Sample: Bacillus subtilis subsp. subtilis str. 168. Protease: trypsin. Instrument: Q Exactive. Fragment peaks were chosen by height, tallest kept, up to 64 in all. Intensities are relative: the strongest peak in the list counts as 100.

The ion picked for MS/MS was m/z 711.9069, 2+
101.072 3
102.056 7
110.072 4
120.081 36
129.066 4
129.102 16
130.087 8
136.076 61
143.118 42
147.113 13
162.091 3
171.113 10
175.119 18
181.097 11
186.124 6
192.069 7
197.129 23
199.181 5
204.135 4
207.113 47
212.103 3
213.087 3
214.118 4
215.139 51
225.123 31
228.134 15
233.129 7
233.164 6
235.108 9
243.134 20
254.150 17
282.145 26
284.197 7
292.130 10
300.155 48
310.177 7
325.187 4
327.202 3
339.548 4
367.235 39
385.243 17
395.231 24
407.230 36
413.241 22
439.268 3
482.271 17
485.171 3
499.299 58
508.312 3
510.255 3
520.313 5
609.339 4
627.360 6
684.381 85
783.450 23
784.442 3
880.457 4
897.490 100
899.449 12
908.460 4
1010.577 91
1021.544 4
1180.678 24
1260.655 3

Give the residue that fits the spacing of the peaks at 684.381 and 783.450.
Between the peaks lies a gap of 99.069, matching valine (V), for which the residue mass is 99.068.

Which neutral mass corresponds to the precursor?
It comes to 1421.799 Da, via (m/z − 1.00728) × 2.

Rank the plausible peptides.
{"EIGIINVGQPGAVR": "99%"}

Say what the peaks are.
175.119 is y1; 499.299 is y5; 627.360 is y6; 684.381 is y7; 783.450 is y8; 897.490 is y9; 1010.577 is y10; 1180.678 is y12; 243.134 is b2; 300.155 is b3; 413.241 is b4; 482.271 is y5-17; 880.457 is y9-17; 225.123 is b2-18; 282.145 is b3-18; 395.231 is b4-18; 508.312 is b5-18; 102.056 is a1; 215.139 is a2; 385.243 is a4; 129.066 is int GA; 143.118 is int IG-28; 171.113 is int IG; 186.124 is int NV-28; 214.118 is int NV; 228.134 is int IN; 284.197 is int IGI; 325.187 is int PGAV; 327.202 is int INV; 101.072 is Imm-Q

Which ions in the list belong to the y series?
y1, y5, y6, y7, y8, y9, y10 and y12.

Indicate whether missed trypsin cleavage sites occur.
Zero missed sites.